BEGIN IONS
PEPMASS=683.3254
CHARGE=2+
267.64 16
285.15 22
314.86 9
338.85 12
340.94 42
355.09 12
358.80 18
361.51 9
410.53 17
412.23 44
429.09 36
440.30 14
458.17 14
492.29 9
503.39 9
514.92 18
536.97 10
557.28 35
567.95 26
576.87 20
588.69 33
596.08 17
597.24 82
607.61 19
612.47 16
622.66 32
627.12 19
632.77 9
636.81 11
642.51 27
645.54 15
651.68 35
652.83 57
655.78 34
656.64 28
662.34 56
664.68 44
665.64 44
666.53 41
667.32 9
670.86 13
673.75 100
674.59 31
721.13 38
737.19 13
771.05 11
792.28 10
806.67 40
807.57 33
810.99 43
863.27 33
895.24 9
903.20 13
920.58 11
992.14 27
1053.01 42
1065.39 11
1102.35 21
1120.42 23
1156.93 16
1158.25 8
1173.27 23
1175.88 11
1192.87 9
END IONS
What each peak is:
597.24  y11++
340.94  y3-H2O
721.13  y6
863.27  y8
992.14  y9
1120.42  b11
1173.27  b12-H2O
1102.35  b11-H2O
627.12  b7-H2O
903.20  b9-NH3
792.28  y7
632.77  y12++
Potential peptides:
1. TASNEAAQM[+15.9949]SIAR, probability 99%
PTMs: oxidation on M9 | Chemical formula: C53H92N18O22S | Matched intensity: 21% | Bonds covered: 7 of 12 | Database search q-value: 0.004

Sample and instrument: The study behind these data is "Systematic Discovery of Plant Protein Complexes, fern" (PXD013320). The sample was taken from Ceratopteris richardii. Sample conditions: run type: fraction series; material: frond extract; extract: native extract, size exclusion chromatography. Proteins were cut into peptides with trypsin. Note that the instrument was Orbitrap Fusion. Expect fragment mass errors of up to 0.5 m/z.